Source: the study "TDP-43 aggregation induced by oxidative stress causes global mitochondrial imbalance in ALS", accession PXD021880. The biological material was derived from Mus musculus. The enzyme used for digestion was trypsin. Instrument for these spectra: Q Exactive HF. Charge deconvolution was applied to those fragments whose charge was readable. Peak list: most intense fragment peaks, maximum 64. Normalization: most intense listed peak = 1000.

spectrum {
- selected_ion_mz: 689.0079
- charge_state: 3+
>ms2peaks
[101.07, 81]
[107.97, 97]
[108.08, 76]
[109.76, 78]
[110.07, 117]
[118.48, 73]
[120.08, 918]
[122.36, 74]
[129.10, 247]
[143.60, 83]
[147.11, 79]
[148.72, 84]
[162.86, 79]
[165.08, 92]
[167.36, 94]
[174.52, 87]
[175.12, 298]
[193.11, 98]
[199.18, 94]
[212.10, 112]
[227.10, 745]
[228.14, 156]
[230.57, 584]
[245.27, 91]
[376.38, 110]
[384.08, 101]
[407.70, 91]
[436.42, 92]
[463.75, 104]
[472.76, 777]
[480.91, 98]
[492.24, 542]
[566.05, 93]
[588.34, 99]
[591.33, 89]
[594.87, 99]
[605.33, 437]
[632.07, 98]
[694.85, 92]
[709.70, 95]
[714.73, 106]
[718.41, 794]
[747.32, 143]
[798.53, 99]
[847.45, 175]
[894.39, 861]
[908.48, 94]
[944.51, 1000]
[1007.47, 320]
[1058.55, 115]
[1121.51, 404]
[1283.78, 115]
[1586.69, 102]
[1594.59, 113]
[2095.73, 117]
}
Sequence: KGEESESFLNPELLETSR - high
Modified residues: none
Monoisotopic mass: 2064.0011 Da
Mass error: +0.4 ppm
Intensity explained: 65%
Protein's organism: Mus musculus
Marked peaks: F immonium = 120.08; y1+ = 175.12; internal-NP = 212.10; internal-PE = 227.10; internal-LN = 228.14; y8-H2O++ = 463.75; y8++ = 472.76; y4+ = 492.24; y5+ = 605.33; y6+ = 718.41; b7+ = 747.32; y7+ = 847.45; b8+ = 894.39; y8+ = 944.51; b9+ = 1007.47; y9+ = 1058.55; b10+ = 1121.51